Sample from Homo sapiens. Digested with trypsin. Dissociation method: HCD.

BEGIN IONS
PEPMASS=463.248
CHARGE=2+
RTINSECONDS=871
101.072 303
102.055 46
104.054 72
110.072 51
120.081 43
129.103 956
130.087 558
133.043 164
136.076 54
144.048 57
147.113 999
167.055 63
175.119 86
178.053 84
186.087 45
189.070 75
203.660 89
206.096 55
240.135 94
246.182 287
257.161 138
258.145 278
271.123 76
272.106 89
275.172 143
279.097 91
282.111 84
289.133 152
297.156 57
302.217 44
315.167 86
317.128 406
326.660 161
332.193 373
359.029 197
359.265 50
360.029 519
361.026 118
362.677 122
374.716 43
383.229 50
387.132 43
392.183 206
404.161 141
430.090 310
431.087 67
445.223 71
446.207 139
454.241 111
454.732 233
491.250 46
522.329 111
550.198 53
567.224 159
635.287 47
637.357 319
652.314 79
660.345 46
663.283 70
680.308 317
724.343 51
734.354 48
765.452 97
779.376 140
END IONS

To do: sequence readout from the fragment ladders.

The precursor m/z of 463.248 at charge 2+ translates to a neutral mass of 924.481 Da.

The y series is read from the C-terminus and starts from water plus a proton (19.018):
y1 147.113: +128.095 = K
y2 246.182: +99.069 = V
y3 359.265: +113.083 = L/I
y4 522.329: +163.064 = Y
y5 637.357: +115.028 = D
y6 765.452: +128.095 = K
The last y ion falls 160.04 short of MH+, which corresponds to C(+57.02)

b fragments, read from the N-terminus, starting with one proton (1.007):
b2 289.133: +288.126 = possibly C(+57.02) + K
b3 404.161: +115.028 = D
b4 567.224: +163.063 = Y
b5 680.308: +113.084 = L/I
b6 779.376: +99.068 = V
Gap between the last b ion and the whole peptide (MH+, less water): 128.10 = K

The peptide assignment is C(+57.02)KDYLVK, for which the calculated mass is 924.474 Da. Telling L from I takes more than these masses.

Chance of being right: 90%
Labelled peaks:
147.113	y1
246.182	y2
359.265	y3
522.329	y4
637.357	y5
765.452	y6
383.229	y6++
289.133	b2
404.161	b3
567.224	b4
680.308	b5
779.376	b6
129.103	y1-H2O
130.087	y1-NH3
374.716	y6-NH3++
271.123	b2-H2O
272.106	b2-NH3
387.132	b3-NH3
550.198	b4-NH3
663.283	b5-NH3
133.043	a1
652.314	a5
454.241	parent-H2O++
454.732	parent-NH3++
279.097	internal-DY
392.183	internal-DYL
491.250	internal-DYLV
136.076	Y immonium